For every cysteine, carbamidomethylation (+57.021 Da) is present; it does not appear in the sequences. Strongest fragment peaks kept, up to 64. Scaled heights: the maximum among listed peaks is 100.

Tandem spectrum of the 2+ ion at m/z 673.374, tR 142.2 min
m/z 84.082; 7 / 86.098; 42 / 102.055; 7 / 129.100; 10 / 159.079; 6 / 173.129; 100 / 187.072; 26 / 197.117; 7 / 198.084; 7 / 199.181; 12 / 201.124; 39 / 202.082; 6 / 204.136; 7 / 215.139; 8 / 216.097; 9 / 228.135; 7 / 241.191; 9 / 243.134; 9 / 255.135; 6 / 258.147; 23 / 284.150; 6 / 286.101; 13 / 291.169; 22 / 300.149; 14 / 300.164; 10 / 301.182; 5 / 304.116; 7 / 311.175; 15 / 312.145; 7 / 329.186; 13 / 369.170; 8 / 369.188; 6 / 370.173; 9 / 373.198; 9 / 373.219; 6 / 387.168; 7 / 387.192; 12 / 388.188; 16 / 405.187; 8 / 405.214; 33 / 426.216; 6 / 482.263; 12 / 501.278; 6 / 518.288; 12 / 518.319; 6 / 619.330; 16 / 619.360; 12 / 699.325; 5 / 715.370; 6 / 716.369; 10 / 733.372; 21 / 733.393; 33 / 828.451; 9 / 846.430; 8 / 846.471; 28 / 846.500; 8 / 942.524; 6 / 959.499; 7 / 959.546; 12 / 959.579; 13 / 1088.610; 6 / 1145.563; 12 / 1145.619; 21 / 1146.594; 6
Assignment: SLGELINTLNSGK, probability 99%
Intensity explained: 70% | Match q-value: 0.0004 | From protein: Triosephosphate isomerase (tpi1, Q7ZWN5) | Residues: 20-32 | Protein's organism: Xenopus laevis | Stretches of unproven order: S1-L2, G12-K13
Matched peaks: 173.13 a2, 86.10 imm L/I, 201.12 b2, 405.21 y4, 733.39 y7, 846.47 y8, 187.07 internal-GE, 258.15 b3, 291.17 y3, 1145.62 y11, 388.19 y4-NH3, 619.33 y6, 311.18 internal-INT-H2O, 329.19 internal-INT, 518.29 y5, 387.19 b4, 482.26 b5-H2O, 959.55 y9, 129.10 y1-H2O, 716.37 y7-NH3, 216.10 internal-NT, 243.13 internal-EL, 828.45 b8, 369.17 b4-H2O, 215.14 internal-TL, 84.08 imm K-NH3, 204.14 y2, 228.14 internal-IN, 102.06 imm E, 501.28 y5-NH3, 202.08 internal-NS, 159.08 internal-GE-CO, 942.52 y9-NH3, 1088.61 y10, 715.37 y7-H2O

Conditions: The sample was taken from Xenopus laevis. The proteins had been digested by trypsin.